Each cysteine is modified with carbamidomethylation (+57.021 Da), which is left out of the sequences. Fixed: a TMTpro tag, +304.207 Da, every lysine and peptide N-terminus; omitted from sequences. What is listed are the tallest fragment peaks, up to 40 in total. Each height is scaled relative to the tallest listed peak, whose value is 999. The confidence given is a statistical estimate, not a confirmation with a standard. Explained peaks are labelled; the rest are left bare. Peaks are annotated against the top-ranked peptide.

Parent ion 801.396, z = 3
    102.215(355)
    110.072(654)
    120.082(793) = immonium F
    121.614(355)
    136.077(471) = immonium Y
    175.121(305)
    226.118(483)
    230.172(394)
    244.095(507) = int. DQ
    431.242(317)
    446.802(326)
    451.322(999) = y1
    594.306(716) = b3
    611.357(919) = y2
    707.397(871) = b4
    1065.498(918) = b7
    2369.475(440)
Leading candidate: SSDIDQDLFTDSYCK
Confidence: highly likely, 90%
Monoisotopic mass: 2401.1605 Da | Share of listed intensity explained: 63% | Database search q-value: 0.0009 | Source protein: Zinc finger matrin-type protein 4 (Zmat4, Q8BZ94) | Species: Mus musculus | Stretches of unproven order: S1-D3, D5-D7, L8-Y13

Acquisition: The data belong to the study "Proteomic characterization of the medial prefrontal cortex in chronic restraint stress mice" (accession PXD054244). organism=Mus musculus. Sample details: material: medial prefrontal cortex. Digestion of the proteins employed trypsin. Recorded on Orbitrap Fusion Lumos.